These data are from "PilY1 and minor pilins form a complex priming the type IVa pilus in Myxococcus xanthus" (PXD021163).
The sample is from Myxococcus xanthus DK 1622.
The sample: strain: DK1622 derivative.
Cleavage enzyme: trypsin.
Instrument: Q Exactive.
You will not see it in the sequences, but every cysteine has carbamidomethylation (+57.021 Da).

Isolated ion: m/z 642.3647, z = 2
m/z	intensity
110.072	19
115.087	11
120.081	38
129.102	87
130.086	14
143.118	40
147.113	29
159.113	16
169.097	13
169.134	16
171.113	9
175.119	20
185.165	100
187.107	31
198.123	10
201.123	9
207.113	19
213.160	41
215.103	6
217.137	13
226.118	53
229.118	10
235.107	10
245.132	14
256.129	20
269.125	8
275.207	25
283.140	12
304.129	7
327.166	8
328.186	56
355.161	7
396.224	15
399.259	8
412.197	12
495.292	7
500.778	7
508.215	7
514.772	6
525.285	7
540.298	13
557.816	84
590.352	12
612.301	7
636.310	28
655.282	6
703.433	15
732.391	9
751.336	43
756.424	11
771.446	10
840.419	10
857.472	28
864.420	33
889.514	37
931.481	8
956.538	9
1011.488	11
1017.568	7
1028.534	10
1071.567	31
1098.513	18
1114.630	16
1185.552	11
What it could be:
1. VLDVTDPANIVK - 0.90
Molecular formula: C57H98N14O19; Monoisotopic mass: 1282.7133 Da; Matched intensity: 34%; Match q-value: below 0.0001; Measured neutral mass: 1282.715 Da; Stretches of unproven order: V1-L2, D6-V11
What each peak is: 185.165: a2 | 129.102: y1-H2O | 328.186: b3 | 213.160: b2 | 1071.567: y10 | 147.113: y1 | 857.472: y8 | 396.224: internal PANI | 130.086: y1-NH3 | 283.140: internal PAN | 756.424: y7 | 956.538: y9 | 495.292: internal PANIV